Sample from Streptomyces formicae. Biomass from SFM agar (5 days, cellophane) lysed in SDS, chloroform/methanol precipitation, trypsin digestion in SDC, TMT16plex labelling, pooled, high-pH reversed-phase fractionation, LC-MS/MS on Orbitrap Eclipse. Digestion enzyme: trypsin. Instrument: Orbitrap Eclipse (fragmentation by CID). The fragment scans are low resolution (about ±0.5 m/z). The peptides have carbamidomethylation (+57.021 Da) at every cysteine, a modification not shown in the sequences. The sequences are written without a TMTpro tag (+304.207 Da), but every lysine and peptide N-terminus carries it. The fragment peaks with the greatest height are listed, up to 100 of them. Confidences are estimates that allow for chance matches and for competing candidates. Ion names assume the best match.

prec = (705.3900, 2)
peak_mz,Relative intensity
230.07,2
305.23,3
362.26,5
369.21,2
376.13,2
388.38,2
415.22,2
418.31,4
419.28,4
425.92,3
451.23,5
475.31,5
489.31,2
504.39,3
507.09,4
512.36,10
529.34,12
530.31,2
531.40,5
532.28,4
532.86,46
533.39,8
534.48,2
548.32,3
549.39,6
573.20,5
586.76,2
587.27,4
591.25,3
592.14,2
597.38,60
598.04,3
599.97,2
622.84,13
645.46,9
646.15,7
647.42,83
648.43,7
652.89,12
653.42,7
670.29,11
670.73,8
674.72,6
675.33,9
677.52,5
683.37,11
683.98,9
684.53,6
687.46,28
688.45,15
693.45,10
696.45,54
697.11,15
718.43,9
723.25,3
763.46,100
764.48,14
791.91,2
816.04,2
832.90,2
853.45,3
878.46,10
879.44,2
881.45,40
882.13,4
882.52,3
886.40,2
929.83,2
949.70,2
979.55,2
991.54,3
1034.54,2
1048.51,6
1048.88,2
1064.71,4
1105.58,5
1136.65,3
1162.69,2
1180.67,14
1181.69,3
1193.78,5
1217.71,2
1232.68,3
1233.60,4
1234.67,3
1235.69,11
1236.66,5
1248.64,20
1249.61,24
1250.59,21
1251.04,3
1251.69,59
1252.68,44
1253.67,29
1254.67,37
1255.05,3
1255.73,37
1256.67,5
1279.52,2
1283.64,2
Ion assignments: 763.46 [y7] | 647.42 [b4] | 696.45 [p-H2O++] | 881.45 [b6] | 764.48 [y7 isotope] | 529.34 [y5] | 1235.69 [b10] | 512.36 [y5-NH3] | 878.46 [y8] | 718.43 [b5] | 675.33 [y6-NH3] | 648.43 [b4 isotope] | 1048.51 [y10] | 1236.66 [b10 isotope] | 362.26 [b1] | 419.28 [b2] | 1136.65 [b9] | 991.54 [y9] | 504.39 [a3] | 1217.71 [b10-H2O] | 530.31 [y5 isotope] | 415.22 [y4-NH3] | 879.44 [y8 isotope]
Proposed peptide: GGIDAYPGTVR (0.99)
Mods: only the fixed ones
Intensity explained: 36%
Backbone bonds with an ion: 8 of 10
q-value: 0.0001
From protein: Beta-phosphoglucomutase (KY5_7209, A0A291QL20)